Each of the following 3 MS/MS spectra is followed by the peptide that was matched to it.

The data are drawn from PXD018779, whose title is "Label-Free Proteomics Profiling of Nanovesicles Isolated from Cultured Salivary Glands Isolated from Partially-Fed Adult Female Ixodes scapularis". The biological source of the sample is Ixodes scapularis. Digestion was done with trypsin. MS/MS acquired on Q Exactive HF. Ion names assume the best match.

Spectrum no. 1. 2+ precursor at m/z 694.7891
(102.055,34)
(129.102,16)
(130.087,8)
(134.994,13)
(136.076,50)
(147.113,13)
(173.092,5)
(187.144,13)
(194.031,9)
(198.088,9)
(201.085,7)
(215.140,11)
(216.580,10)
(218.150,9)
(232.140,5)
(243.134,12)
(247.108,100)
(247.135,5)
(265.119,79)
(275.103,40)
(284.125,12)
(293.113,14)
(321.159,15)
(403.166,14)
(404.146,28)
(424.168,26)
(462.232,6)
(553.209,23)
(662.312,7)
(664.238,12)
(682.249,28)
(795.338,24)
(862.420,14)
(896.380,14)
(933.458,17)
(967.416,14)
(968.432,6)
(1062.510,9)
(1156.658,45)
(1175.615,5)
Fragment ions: 147.11: y1 +K, 218.15: y2 +A, 321.16: y3 +C, 424.17: y4 +C, 553.21: y5 +E, 682.25: y6 +E, 795.34: y7 +L, 896.38: y8 +T, 967.42: y9 +A, 293.11: b2 +EY, 129.10: y1-H2O, 130.09: y1-NH3, 664.24: y6-H2O, 275.10: b2-H2O, 404.15: b3-H2O, 102.06: a1, 265.12: a2, 173.09: int AT, 187.14: int TL-CO, 201.09: int EA, 215.14: int TL, 243.13: int LE, 136.08: Y immonium
ID: EYEATLEECCAK
Est. probability: 90%

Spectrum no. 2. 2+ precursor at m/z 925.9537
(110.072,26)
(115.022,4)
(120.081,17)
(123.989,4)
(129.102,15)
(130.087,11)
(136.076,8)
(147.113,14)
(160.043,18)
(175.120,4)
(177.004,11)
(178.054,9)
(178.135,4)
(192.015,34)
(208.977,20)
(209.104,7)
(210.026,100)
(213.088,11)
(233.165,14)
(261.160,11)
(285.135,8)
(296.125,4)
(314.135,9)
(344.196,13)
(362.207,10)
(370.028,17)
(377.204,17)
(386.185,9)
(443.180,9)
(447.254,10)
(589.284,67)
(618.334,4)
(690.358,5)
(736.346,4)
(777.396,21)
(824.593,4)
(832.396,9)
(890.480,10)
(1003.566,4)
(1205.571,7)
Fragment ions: 147.11: y1 +K, 377.20: y3 +TE, 589.28: y5 +PD, 1205.57: y11, 261.16: b2 +LF, 362.21: b3 +T, 832.40: b7, 129.10: y1-H2O, 130.09: y1-NH3, 736.35: y13-H2O++, 344.20: b3-H2O, 233.17: a2, 296.13: int PDT-H2O, 314.14: int PDT, 386.19: int TFH, 443.18: int PDTE, 110.07: H immonium, 120.08: F immonium
ID: LFTFHADICTLPDTEK
Est. probability: 90%

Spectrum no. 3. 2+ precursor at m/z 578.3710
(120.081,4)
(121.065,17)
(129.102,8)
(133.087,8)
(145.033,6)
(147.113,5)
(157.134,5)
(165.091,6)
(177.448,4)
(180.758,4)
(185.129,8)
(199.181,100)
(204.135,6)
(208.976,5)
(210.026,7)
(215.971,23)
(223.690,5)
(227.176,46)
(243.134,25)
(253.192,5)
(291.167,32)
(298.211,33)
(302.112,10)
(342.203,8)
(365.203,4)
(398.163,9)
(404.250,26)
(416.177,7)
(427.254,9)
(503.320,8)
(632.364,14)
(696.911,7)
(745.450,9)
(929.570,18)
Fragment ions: 147.11: y1 +K, 204.14: y2 +G, 291.17: y3 +S, 404.25: y4 +L, 503.32: y5 +V, 632.36: y6 +E, 745.45: y7 +I, 929.57: y9 +AL, 227.18: b2 +LI, 298.21: b3 +A, 129.10: y1-H2O, 199.18: a2, 157.13: int IA-CO, 185.13: int IA, 243.13: int IE, 342.20: int IEV, 427.25: int ALIE
ID: LIALIEVLSGK
Est. probability: 99%